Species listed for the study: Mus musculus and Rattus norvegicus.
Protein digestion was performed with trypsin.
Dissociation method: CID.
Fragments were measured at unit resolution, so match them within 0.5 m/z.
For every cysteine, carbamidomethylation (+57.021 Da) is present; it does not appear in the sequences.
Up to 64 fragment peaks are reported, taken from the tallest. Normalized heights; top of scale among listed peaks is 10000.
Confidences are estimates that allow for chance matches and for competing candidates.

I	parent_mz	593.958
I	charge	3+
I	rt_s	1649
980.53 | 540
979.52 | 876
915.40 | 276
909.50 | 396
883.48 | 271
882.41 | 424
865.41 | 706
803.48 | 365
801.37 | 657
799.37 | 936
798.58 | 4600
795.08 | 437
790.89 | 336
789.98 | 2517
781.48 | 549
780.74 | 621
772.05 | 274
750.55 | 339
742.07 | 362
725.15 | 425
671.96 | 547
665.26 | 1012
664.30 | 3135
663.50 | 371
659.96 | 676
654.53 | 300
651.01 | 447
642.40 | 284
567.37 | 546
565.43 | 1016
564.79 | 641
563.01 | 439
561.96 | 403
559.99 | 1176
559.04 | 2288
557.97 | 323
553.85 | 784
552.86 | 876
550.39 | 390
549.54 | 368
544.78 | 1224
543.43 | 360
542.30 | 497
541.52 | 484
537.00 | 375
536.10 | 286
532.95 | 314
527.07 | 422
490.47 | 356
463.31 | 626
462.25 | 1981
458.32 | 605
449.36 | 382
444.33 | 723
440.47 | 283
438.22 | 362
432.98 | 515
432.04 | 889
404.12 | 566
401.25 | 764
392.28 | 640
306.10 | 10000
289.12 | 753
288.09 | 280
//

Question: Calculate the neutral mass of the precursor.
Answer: 1778.852 Da = 3 × (m/z − 1.00728).

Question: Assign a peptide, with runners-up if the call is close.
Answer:
- SPPRPCGLNHSDSLSR, probability 0.99

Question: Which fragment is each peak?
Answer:
  306.10 y8^3
  438.22 b4
  458.32 y8^2
  462.25 y4
  463.31 y4 iso1
  559.04 b10^2
  664.30 y6
  665.26 y6 iso1
  798.58 y14^2
  801.37 y7
  865.41 b8
  915.40 y8
  979.52 b9
  980.53 b9 iso1

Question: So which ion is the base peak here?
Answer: The signal at m/z 306.10 corresponds to y8^3, namely the last 8 residues (NHSDSLSR), charge 3+.

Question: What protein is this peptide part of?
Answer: Metal transporter CNNM2 (Cnnm2, Q3TWN3, Mus musculus), residues 749 to 764; the same sequence is also encoded elsewhere (other genes: 1).

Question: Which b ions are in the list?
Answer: b4, b8, b9 and b10.